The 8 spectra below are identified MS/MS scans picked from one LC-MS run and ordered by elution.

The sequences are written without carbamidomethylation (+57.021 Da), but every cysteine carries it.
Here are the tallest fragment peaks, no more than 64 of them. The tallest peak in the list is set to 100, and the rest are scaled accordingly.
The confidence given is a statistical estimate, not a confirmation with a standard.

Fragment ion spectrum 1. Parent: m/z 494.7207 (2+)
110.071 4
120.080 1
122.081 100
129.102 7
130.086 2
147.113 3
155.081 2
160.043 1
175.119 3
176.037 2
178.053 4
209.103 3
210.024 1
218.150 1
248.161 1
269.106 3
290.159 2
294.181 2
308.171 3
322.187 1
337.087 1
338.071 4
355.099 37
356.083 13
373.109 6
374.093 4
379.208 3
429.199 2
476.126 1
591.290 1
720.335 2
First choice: MHEMAGGGAK
How sure: strong, 90%
Next best: none found
Formula: C39H65N13O13S2
Theoretical neutral mass: 987.4266 Da
Explained intensity: 11%
Bond coverage: 5 of 9
Annotation: 147.113 is y1; 218.150 is y2; 591.290 is y7; 720.335 is y8; 429.199 is y9++; 269.106 is b2; 129.102 is y1-H2O; 130.086 is y1-NH3; 110.071 is immonium H

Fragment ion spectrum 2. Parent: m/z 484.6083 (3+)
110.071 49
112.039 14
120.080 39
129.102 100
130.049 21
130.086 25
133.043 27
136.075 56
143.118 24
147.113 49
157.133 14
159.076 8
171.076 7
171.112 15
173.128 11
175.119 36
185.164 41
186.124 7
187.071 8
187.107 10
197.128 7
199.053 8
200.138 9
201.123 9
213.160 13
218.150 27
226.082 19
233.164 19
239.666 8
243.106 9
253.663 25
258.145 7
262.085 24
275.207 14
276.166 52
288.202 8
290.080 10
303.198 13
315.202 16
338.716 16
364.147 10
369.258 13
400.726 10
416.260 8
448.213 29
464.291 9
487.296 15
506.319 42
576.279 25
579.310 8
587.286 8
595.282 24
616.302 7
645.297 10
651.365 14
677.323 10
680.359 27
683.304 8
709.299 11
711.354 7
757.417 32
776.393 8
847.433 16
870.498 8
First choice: RIVHVAVTPCTAK
How sure: very strong, 99%
Next best: none found
Formula: C63H110N20O17S
Theoretical neutral mass: 1450.8079 Da
Explained intensity: 39%
Bond coverage: 9 of 12
Annotation: 147.113 is y1; 218.150 is y2; 576.279 is y5; 677.323 is y6; 776.393 is y7; 847.433 is y8; 369.258 is b3; 506.319 is b4; 253.663 is b4++; 303.198 is b5++; 338.716 is b6++; 487.296 is b9++; 129.102 is y1-H2O; 130.086 is y1-NH3; 200.138 is y2-H2O; 201.123 is y2-NH3; 110.071 is immonium H; 133.043 is immonium C(cam)

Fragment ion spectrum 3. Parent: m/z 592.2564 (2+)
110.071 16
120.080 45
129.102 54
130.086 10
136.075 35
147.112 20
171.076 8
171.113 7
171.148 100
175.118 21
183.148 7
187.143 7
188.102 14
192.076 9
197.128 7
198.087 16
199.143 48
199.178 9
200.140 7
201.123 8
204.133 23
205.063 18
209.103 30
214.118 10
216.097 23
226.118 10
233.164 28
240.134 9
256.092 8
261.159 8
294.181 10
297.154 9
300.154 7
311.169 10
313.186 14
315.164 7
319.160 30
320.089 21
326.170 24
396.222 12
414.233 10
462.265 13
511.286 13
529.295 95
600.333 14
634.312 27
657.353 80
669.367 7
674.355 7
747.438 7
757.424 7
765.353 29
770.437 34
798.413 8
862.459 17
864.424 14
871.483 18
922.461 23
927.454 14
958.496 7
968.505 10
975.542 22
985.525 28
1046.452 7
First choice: M[Oxidation]GDVMGDLSSR
How sure: strong, 90%
Next best: none found
Formula: C45H78N14O19S2
Theoretical neutral mass: 1182.5009 Da
Explained intensity: 12%
Bond coverage: 6 of 10
Annotation: 175.118 is y1; 462.265 is y4; 634.312 is y6; 765.353 is y7; 864.424 is y8; 205.063 is b2; 320.089 is b3; 256.092 is b3-CH4SO
Probably mixed in: VVNTLGAPIDGK (2+, m/z 592.34): 147.112 is y1; 199.143 is b2; 204.133 is y2; 313.186 is b3; 319.160 is y3; 414.233 is b4; 529.295 is y5; 600.333 is y6; 657.353 is y7; 770.437 is y8; 871.483 is y9; 985.525 is y10

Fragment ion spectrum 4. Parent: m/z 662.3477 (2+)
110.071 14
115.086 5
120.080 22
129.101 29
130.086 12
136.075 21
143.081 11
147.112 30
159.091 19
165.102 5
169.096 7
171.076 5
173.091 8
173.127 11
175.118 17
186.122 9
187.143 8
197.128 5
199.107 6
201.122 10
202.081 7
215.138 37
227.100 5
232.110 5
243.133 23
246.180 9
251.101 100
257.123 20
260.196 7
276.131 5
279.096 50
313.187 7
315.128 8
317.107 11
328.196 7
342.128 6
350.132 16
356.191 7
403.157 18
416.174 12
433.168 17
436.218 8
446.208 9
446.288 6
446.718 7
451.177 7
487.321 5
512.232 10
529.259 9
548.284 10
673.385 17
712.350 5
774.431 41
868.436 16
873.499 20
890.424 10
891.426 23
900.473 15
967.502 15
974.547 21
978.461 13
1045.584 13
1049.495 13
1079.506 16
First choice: DYATVTGEQIVK
How sure: strong, 90%
Next best: none found
Formula: C58H94N14O21
Theoretical neutral mass: 1322.6718 Da
Explained intensity: 49%
Bond coverage: 8 of 11
Annotation: 147.112 is y1; 246.180 is y2; 487.321 is y4; 673.385 is y6; 774.431 is y7; 873.499 is y8; 974.547 is y9; 1045.584 is y10; 279.096 is b2; 350.132 is b3; 451.177 is b4; 129.101 is y1-H2O; 130.086 is y1-NH3; 433.168 is b4-H2O; 251.101 is a2; 173.091 is internal-AT; 173.127 is internal-TV-CO; 201.122 is internal-TV; 315.128 is internal-GEQ; 416.174 is internal-TGEQ; 136.075 is immonium Y

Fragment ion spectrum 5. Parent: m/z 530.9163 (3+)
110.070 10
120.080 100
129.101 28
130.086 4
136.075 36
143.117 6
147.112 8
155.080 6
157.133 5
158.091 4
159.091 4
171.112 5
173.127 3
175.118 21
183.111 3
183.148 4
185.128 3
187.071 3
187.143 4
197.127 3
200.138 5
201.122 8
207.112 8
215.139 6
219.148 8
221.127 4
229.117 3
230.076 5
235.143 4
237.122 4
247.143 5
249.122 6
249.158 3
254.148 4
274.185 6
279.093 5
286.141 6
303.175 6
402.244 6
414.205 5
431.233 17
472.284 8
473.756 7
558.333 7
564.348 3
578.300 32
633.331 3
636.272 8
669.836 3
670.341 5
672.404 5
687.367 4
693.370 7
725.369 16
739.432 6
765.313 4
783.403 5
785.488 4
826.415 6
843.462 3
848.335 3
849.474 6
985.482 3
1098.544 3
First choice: KFMNDETFFQQR
How sure: very strong, 99%
Next best: none found
Formula: C71H103N19O21S
Theoretical neutral mass: 1589.7297 Da
Explained intensity: 44%
Bond coverage: 7 of 11
Annotation: 175.118 is y1; 303.175 is y2; 431.233 is y3; 578.300 is y4; 725.369 is y5; 826.415 is y6; 636.272 is b5; 765.313 is b6; 158.091 is y1-NH3; 414.205 is y3-NH3; 221.127 is internal-TF-CO; 230.076 is internal-ND; 249.122 is internal-TF; 120.080 is immonium F

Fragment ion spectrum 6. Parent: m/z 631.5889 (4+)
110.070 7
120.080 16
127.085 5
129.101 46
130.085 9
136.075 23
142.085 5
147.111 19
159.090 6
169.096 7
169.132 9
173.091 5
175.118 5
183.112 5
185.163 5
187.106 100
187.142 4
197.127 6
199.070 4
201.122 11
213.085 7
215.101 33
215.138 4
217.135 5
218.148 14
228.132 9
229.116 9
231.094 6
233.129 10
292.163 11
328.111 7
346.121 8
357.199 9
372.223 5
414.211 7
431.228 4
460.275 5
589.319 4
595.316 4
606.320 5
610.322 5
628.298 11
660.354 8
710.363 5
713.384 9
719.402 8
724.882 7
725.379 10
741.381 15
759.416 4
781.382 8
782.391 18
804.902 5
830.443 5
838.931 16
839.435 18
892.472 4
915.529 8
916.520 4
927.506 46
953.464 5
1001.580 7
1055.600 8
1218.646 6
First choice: LDRGEGLPDYIKNHPVLYAGPAK
How sure: strong, 90%
Next best: none found
Formula: C115H179N31O33
Theoretical neutral mass: 2522.3282 Da
Explained intensity: 30%
Bond coverage: 10 of 22
Annotation: 147.111 is y1; 218.148 is y2; 372.223 is y4; 606.320 is y6; 719.402 is y7; 915.529 is y9; 229.116 is b2; 628.298 is b6; 741.381 is b7; 953.464 is b9; 804.902 is b14++; 129.101 is y1-H2O; 130.085 is y1-NH3; 201.122 is a2; 713.384 is a7; 110.070 is immonium H; 136.075 is immonium Y

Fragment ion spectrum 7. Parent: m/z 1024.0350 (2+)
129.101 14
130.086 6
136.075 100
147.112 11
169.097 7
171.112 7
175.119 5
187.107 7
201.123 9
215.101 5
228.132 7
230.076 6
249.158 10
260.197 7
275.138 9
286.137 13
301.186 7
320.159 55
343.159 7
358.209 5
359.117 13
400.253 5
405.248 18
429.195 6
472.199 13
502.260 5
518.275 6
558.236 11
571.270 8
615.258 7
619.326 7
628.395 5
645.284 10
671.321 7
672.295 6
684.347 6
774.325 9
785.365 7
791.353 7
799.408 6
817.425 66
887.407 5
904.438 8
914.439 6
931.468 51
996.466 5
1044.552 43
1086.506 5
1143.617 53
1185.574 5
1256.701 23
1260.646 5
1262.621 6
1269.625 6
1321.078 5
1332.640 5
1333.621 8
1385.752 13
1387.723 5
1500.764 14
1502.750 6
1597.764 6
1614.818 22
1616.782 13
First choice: VGYINDEIVINPTTEELK
How sure: very strong, 99%
Next best: none found
Formula: C91H147N21O32
Theoretical neutral mass: 2046.0521 Da
Explained intensity: 72%
Bond coverage: 13 of 17
Annotation: 147.112 is y1; 260.197 is y2; 518.275 is y4; 619.326 is y5; 817.425 is y7; 931.468 is y8; 1044.552 is y9; 1143.617 is y10; 1256.701 is y11; 1385.752 is y12; 1500.764 is y13; 1614.818 is y14; 320.159 is b3; 791.353 is b7; 904.438 is b8; 130.086 is y1-NH3; 799.408 is y7-H2O; 914.439 is y8-NH3; 645.284 is b6-NH3; 774.325 is b7-NH3; 887.407 is b8-NH3; 129.101 is a2; 228.132 is internal-IN; 230.076 is internal-ND; 343.159 is internal-IND; 359.117 is internal-NDE; 429.195 is internal-PTTE; 472.199 is internal-INDE; 558.236 is internal-PTTEE; 671.321 is internal-PTTEEL; 136.075 is immonium Y

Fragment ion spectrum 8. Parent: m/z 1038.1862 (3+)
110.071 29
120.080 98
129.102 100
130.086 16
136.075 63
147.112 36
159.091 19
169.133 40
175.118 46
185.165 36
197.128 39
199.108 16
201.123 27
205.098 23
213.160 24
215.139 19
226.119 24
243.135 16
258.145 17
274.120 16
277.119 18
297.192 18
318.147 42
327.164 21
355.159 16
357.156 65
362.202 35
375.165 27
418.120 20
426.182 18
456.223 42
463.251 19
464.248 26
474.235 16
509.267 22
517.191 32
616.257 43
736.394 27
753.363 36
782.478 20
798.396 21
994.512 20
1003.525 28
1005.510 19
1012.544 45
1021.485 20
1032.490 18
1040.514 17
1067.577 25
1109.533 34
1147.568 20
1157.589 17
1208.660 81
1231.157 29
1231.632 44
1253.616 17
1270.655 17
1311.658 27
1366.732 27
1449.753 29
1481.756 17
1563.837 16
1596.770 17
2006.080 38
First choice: FGSTVCPCVVPAKLDDGTPVYINLFSQK
How sure: strong, 90%
Next best: none found
Formula: C140H218N34O42S2
Theoretical neutral mass: 3111.5409 Da
Explained intensity: 51%
Bond coverage: 12 of 27
Annotation: 147.112 is y1; 362.202 is y3; 509.267 is y4; 736.394 is y6; 1012.544 is y8; 1208.660 is y10; 1366.732 is y12; 1481.756 is y13; 1596.770 is y14; 2006.080 is y18; 1003.525 is y18++; 1231.157 is y22++; 205.098 is b2; 129.102 is y1-H2O; 130.086 is y1-NH3; 258.145 is y2-NH3; 994.512 is y18-H2O++; 274.120 is b3-H2O; 375.165 is b4-H2O; 474.235 is b5-H2O; 297.192 is internal-PAK; 357.156 is internal-VCP; 418.120 is internal-CPC; 456.223 is internal-PCVV; 517.191 is internal-VCPC; 120.080 is immonium F; 136.075 is immonium Y

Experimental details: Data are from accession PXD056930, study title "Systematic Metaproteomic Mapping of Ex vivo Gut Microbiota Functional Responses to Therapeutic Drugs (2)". The study tests how 312 therapeutic compounds affect the metaproteomes of six ex vivo cultured human gut microbiota, looking at functional redundancy and antimicrobial resistance proteins. This deposit holds two label-free runs from the drug-screen plates. Ex vivo fecal microbiota cultured with drugs; proteins trypsin-digested; label-free nanoLC-MS/MS on C18 tip column, 1 h gradient, Orbitrap Exploris 480, DDA top-15 HCD. Digestion: trypsin. MS2 spectra: HCD, acquired on Orbitrap Exploris 480.